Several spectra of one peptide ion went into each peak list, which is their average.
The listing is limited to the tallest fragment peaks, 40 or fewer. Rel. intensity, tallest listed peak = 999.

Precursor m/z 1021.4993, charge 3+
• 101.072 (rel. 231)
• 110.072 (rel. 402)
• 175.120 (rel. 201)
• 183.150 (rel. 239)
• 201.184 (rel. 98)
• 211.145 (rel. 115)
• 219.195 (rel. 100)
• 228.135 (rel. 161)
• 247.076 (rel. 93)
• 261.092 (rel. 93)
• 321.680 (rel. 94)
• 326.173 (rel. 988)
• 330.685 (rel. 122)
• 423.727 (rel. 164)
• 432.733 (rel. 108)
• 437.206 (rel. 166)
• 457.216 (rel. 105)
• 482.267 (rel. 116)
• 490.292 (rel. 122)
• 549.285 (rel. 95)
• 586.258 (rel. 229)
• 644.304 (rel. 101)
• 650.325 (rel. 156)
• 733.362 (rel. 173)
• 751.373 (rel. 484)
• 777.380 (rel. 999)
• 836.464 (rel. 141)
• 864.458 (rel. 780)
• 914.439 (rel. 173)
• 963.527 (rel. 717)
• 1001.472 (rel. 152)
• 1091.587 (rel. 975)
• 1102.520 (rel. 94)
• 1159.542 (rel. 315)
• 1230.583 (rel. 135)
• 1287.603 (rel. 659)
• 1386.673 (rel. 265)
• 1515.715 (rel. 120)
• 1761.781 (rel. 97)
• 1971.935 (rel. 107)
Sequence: [iTRAQ8plex]-QGC[Carbamidomethyl]TIVQPLDMEVGAGTSHPMTC[Carbamidomethyl]LR [0.99]
Modifications: an iTRAQ 8-plex tag on the N-terminus, carbamidomethylation on C3 and carbamidomethylation on C23
Formula: C120[13C]7H212N37[15N]O41S4
Source protein: Glycine--tRNA ligase alpha subunit (glyQ, P00960)
Residues: 23-47
Annotation: 175.120 -> y1, 549.285 -> y4, 777.380 -> y6, 914.439 -> y7, 1001.472 -> y8, 1102.520 -> y9, 1159.542 -> y10, 1230.583 -> y11, 1287.603 -> y12, 644.304 -> y12^2, 1386.673 -> y13, 1515.715 -> y14, 1761.781 -> y16, 1971.935 -> y18, 490.292 -> b2, 650.325 -> b3, 751.373 -> b4, 864.458 -> b5, 963.527 -> b6, 1091.587 -> b7, 733.362 -> b4-H2O, 836.464 -> a5, 183.150 -> int PL-CO, 211.145 -> int PL, 228.135 -> int VQ, 247.076 -> int DM, 261.092 -> int ME, 326.173 -> int PLD, 457.216 -> int PLDM, 586.258 -> int PLDME, 101.072 -> Imm-Q, 110.072 -> Imm-H

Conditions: The sample was sourced from Escherichia coli. Precursors were fragmented using HCD.